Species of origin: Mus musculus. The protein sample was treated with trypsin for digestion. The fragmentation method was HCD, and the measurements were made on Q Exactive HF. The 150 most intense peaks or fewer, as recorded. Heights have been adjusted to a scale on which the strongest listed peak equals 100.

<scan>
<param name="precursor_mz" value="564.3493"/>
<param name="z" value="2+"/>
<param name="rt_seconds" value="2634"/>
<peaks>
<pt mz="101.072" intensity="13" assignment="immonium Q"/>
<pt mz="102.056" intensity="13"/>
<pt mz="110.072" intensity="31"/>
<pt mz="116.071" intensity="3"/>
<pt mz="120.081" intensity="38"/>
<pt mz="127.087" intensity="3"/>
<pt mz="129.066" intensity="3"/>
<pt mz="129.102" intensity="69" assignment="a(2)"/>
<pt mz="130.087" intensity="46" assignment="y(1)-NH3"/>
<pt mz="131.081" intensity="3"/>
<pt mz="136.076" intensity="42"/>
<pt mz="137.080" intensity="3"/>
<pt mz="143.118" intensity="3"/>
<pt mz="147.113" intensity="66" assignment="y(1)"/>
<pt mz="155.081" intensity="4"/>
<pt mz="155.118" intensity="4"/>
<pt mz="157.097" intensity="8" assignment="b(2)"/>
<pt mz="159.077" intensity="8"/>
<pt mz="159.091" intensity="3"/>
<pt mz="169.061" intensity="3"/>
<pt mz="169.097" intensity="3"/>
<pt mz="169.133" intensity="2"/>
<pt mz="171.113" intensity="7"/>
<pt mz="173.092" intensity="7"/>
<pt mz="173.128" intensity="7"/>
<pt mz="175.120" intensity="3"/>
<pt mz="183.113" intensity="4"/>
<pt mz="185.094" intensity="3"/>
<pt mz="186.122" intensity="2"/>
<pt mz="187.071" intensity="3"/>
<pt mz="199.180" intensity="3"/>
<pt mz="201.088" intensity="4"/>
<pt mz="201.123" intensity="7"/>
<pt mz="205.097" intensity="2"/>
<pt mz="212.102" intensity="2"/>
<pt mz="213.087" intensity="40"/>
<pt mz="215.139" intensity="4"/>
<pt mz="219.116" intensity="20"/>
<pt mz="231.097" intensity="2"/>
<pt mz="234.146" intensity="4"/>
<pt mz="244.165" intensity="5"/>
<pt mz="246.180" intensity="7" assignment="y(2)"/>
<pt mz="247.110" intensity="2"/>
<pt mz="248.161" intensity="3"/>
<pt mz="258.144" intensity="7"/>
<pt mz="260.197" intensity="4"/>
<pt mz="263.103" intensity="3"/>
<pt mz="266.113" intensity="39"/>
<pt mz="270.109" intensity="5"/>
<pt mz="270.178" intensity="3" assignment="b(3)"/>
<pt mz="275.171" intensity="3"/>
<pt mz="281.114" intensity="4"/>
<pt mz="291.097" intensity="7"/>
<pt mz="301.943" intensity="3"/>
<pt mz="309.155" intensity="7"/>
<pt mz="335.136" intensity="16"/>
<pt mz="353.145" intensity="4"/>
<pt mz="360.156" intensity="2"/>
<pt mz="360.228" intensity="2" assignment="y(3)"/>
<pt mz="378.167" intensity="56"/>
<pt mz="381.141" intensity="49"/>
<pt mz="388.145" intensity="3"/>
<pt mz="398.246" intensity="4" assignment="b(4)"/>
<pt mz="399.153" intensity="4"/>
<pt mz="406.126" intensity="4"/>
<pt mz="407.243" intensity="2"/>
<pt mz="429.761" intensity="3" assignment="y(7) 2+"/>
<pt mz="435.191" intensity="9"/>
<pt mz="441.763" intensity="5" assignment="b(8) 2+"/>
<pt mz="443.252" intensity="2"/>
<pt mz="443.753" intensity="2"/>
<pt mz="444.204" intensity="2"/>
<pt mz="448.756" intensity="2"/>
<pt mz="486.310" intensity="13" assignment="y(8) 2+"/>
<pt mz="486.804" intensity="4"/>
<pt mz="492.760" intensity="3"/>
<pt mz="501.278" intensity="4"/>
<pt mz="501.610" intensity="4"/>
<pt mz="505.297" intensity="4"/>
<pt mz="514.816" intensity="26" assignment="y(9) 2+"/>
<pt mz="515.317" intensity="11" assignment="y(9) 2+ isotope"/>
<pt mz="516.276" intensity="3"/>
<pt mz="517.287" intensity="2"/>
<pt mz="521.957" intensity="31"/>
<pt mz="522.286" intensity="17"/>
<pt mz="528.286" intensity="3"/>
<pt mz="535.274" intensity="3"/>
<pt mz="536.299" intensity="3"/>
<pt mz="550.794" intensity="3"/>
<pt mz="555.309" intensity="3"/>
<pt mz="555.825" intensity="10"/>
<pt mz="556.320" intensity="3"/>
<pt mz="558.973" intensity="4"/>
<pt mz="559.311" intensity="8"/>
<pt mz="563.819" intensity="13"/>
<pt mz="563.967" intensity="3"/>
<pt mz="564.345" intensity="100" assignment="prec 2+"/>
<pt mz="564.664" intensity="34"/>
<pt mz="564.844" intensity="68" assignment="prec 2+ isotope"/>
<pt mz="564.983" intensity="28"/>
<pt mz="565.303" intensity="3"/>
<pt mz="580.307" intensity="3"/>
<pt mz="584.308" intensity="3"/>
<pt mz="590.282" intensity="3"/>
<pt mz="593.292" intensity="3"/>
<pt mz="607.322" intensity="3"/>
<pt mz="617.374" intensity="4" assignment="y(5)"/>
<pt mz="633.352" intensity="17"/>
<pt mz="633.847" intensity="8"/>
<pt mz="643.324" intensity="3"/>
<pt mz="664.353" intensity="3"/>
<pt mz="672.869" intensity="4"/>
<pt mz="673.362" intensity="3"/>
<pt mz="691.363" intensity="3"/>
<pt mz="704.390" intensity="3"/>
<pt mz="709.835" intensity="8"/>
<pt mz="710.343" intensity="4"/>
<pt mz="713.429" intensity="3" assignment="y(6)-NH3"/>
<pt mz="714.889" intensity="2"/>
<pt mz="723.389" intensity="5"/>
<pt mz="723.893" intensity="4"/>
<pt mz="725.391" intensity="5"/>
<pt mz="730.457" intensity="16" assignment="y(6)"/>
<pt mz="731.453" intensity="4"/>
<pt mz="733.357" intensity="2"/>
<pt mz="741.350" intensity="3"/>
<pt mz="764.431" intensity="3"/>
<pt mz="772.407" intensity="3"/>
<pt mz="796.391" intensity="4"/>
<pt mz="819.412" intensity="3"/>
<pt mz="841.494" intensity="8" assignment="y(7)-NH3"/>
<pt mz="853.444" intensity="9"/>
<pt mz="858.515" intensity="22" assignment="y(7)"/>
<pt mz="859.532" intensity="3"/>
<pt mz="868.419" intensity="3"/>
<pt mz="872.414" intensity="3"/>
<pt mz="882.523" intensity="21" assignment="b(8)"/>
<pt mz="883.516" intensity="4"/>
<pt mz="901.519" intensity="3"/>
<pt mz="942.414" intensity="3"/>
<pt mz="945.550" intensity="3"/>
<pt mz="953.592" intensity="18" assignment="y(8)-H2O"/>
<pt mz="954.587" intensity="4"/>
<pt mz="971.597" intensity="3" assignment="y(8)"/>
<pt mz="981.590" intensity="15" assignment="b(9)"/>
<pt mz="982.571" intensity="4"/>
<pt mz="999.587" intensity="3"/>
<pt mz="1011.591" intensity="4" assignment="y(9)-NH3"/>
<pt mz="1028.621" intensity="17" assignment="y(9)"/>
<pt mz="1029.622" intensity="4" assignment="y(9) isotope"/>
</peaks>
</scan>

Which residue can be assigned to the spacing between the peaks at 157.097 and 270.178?
Measured gap 113.081 versus residue mass 113.084: a match to leucine or isoleucine (L/I).

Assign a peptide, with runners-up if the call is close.
VGLQIRTNVK
Conf.: 0.99

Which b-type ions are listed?
b2, b3, b4, b8 and b9.

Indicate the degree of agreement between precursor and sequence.
From the calculated m/z, 564.3484, an error of +1.6 ppm follows.

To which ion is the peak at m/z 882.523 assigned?
The annotation at m/z 882.523 is b(8), which stands for the first 8 residues (VGLQIRTN), charge 1+.

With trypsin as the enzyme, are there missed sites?
Missed sites: 1, after R6.